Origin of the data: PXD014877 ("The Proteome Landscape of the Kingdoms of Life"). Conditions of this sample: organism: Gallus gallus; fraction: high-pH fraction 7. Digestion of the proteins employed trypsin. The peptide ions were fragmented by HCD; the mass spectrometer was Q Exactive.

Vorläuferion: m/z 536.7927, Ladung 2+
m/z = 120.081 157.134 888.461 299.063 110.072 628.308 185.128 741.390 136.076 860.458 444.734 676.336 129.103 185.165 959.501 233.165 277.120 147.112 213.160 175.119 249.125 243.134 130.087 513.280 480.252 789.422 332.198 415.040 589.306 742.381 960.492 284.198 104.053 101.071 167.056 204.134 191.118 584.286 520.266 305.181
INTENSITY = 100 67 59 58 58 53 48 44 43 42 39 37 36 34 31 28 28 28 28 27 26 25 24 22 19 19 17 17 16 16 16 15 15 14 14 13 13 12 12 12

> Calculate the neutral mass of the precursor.
1071.571 Da [(m/z − 1.00728) × 2].

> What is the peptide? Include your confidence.
LAFIDHATGK - 99%

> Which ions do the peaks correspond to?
{"147.11": "y1", "204.13": "y2", "305.18": "y3", "513.28": "y5", "628.31": "y6", "741.39": "y7", "888.46": "y8", "444.73": "y8++", "959.50": "y9", "480.25": "y9++", "185.13": "b2", "332.20": "b3", "129.10": "y1-H2O", "130.09": "y1-NH3", "157.13": "a2", "110.07": "immonium H", "120.08": "immonium F"}

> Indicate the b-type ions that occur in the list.
b2 and b3.

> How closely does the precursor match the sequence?
The mass error is -0.4 ppm, as the calculated m/z is 536.7929.

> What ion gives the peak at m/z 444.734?
For m/z 444.734, the assignment is y8++: the last 8 residues (FIDHATGK), charge 2+.